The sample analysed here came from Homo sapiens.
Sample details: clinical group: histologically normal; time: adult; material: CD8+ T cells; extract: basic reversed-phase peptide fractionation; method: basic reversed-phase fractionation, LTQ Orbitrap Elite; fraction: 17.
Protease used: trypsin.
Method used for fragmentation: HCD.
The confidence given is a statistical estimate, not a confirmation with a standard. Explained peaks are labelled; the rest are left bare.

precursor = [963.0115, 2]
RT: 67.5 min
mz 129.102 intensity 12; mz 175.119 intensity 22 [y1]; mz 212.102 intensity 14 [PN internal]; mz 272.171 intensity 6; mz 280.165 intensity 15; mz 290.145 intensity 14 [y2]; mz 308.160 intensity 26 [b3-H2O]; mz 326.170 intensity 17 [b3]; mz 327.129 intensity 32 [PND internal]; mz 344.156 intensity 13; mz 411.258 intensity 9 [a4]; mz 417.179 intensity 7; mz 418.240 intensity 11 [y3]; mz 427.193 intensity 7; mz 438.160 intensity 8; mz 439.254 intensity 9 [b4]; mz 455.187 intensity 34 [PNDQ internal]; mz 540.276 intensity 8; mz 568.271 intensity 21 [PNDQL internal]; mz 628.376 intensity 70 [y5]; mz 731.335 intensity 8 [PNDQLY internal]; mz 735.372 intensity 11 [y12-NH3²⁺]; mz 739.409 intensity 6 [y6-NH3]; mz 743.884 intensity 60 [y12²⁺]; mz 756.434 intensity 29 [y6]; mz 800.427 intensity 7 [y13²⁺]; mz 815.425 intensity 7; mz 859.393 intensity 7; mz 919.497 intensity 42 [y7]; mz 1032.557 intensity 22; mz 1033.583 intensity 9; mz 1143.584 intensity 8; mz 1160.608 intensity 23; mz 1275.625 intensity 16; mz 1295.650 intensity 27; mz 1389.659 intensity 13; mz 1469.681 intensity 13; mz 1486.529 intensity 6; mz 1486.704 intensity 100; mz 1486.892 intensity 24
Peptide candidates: {"(-17.03)-QTLLPNDQLYQPLKDR": "high"}
PTMs: cyclisation to pyroglutamate on the N-terminus
Calculated mass: 1924.0054 Da
Error: +1.6 ppm
Explained intensity: 56%
Bond coverage: 8 of 15
From protein: T-cell surface glycoprotein CD3 gamma chain (CD3G, P09693)
Order not shown by the fragments: Q1-L3, P5-L9, P12-L13